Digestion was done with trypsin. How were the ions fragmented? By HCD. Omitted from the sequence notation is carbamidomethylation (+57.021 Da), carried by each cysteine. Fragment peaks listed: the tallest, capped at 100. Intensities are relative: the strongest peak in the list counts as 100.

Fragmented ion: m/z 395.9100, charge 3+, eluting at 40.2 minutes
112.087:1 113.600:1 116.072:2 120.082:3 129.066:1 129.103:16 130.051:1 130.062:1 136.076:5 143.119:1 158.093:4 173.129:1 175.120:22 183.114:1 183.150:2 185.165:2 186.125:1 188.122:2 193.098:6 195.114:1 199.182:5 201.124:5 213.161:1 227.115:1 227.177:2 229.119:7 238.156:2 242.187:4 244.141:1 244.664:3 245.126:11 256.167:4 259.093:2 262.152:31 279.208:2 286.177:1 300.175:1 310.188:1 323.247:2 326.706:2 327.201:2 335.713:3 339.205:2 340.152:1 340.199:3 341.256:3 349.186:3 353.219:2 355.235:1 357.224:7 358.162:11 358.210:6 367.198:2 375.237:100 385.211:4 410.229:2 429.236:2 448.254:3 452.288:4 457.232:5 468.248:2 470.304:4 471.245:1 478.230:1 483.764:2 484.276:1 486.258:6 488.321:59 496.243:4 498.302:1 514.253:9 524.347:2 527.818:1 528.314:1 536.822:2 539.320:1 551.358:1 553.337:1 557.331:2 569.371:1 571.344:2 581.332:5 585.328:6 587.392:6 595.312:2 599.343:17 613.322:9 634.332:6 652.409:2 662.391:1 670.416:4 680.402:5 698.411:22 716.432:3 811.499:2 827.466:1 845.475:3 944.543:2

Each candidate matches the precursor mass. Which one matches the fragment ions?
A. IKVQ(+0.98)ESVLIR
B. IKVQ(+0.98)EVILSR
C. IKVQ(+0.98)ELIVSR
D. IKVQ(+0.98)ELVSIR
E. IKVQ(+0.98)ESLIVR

Selected: B, IKVQ(+0.98)EVILSR.

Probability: 0.90
Annotated peaks:
112.087,immonium R-NH3
158.093,y1-NH3+
173.129,internal LS-CO
175.120,y1+
183.114,internal LS-H2O
185.165,internal VI-CO
188.122,y3++
199.182,internal IL-CO
201.124,internal LS
213.161,internal VI
227.177,internal IL
229.119,internal VQ(+0.98)
242.187,b2+
244.141,y2-H2O+
244.664,y4++
245.126,y2-NH3+
259.093,internal Q(+0.98)E
262.152,y2+
300.175,b5++
323.247,b3-H2O+
340.152,internal VQ(+0.98)E-H2O
341.256,b3+
357.224,y3-H2O+
358.162,internal VQ(+0.98)E
358.210,y3-NH3+
375.237,y3+
452.288,b4-H2O+
457.232,internal VQ(+0.98)EV
470.304,b4+
471.245,internal Q(+0.98)EVI
486.258,internal KVQ(+0.98)E
488.321,y4+
527.818,y9-H2O++
528.314,y9-NH3++
536.822,y9++
571.344,a5+
581.332,b5-H2O+
587.392,y5+
599.343,b5+
670.416,a6+
680.402,b6-H2O+
698.411,b6+
716.432,y6+
811.499,b7+
827.466,y7-H2O+
845.475,y7+
944.543,y8+